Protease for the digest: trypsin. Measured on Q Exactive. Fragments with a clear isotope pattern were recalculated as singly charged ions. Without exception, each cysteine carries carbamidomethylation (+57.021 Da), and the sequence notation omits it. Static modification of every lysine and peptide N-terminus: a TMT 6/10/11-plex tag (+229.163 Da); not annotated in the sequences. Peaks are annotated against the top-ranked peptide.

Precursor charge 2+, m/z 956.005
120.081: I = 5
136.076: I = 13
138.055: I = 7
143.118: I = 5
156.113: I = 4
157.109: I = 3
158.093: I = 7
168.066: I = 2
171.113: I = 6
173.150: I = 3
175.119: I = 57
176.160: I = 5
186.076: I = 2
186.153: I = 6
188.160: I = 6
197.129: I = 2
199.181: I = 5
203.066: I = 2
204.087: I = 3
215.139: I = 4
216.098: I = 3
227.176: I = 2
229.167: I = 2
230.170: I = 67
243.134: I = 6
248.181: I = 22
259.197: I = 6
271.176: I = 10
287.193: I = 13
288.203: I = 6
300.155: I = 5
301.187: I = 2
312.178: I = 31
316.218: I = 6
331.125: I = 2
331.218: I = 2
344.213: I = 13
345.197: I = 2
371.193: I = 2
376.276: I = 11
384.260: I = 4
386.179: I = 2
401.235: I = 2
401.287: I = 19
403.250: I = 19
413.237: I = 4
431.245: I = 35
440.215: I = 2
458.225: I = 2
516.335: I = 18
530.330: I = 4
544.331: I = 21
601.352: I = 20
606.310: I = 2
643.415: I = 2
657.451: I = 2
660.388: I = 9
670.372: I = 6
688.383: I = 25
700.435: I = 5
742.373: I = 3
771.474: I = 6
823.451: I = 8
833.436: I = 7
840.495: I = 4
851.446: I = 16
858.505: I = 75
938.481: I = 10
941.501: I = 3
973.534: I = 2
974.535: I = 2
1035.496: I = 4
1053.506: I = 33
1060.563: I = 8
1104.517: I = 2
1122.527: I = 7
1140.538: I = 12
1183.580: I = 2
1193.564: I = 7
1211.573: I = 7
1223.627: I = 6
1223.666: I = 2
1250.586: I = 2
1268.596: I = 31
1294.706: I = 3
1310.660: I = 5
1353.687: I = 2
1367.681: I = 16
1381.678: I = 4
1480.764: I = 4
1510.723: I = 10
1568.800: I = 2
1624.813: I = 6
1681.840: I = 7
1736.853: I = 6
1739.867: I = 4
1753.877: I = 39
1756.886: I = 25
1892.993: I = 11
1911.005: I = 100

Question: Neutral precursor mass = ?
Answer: M = (m/z − 1.00728) × 2 = 1909.995 Da.

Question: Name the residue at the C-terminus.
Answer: The residue is arginine (R).

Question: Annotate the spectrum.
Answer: 136.076 is imm Y; 143.118 is internal LG-CO; 157.109 is y1-H2O; 158.093 is y1-NH3; 171.113 is internal LG; 175.119 is y1; 199.181 is internal II-CO; 203.066 is internal SD; 215.139 is internal IE-CO; 216.098 is internal SAG; 227.176 is internal II; 230.170 is tag ion; 243.134 is internal IE; 259.197 is a1; 271.176 is y2-NH3; 287.193 is b1; 288.203 is y2; 300.155 is internal GIE; 316.218 is a2; 331.125 is internal DSAG; 344.213 is b2; 371.193 is internal AGIE; 384.260 is y3-NH3; 401.287 is y3; 403.250 is a3; 413.237 is b3-H2O; 431.245 is b3; 516.335 is a4; 530.330 is y4; 544.331 is b4; 601.352 is b5; 643.415 is y5; 660.388 is a6; 670.372 is b6-H2O; 688.383 is b6; 700.435 is y6; 771.474 is y7; 823.451 is a7; 833.436 is b7-H2O; 840.495 is y8-H2O; 851.446 is b7; 858.505 is y8; 938.481 is b8; 973.534 is y9; 974.535 is y9+i; 1035.496 is b9-H2O; 1053.506 is b9; 1060.563 is y10; 1122.527 is b10-H2O; 1140.538 is b10; 1183.580 is a11; 1193.564 is b11-H2O; 1211.573 is b11; 1223.627 is y11; 1250.586 is b12-H2O; 1268.596 is b12; 1310.660 is y12; 1353.687 is a13; 1367.681 is y13; 1381.678 is b13; 1480.764 is y14; 1510.723 is b14; 1624.813 is y16; 1911.005 is prec

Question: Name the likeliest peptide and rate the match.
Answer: GGSLGSYSDSAGIEIIR
Conf.: confident

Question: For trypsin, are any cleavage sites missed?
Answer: No.

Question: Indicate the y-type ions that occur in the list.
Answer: y1, y2, y3, y4, y5, y6, y7, y8, y9, y10, y11, y12, y13, y14 and y16.